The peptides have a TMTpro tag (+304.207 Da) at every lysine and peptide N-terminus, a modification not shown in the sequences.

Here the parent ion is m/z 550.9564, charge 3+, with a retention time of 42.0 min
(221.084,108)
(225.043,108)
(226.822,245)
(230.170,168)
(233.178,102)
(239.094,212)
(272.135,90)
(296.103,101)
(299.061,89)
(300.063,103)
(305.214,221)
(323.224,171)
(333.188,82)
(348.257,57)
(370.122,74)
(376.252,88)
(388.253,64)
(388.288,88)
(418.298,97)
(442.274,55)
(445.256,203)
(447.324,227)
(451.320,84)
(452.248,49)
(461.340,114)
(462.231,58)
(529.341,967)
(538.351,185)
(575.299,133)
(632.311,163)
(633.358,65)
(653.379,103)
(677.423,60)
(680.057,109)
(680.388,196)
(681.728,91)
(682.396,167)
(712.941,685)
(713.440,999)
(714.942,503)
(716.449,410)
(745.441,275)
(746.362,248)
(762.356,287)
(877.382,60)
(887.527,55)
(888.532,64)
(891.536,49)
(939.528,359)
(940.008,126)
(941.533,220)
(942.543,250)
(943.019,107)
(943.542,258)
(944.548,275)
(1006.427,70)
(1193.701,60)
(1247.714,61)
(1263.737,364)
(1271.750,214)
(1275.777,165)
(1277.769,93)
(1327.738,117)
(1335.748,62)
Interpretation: AIREDMENVNR - 90%
Molecular formula: C61[13C]7H116N20[15N]2O23S
Precursor error: -0.4 ppm
Share of listed intensity explained: 13%
Protein: histidine kinase (Bd1657, Q6MMH4)
Residues: 195-205
Order taken from the database: I2-R3, M6-E7, N8-R11
Annotated peaks: [(272.135, "y2-17"), (305.214, "cleaved tag"), (323.224, "b3^2"), (348.257, "a1"), (376.252, "b1"), (445.256, "b5^2"), (461.340, "a2"), (575.299, "b7^2"), (762.356, "y6"), (877.382, "y7"), (1006.427, "y8")]

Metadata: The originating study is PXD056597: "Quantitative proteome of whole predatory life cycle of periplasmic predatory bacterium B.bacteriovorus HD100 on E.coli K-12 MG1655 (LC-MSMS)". The origin of the sample is Bdellovibrio bacteriovorus HD100. Sample details: strain: HD100 and K-12 MG1655; material: cell pellet; genotype: wild type; medium: Ca/HEPES buffer. Proteins were cut into peptides with trypsin. Analysis was carried out on Orbitrap Fusion Lumos.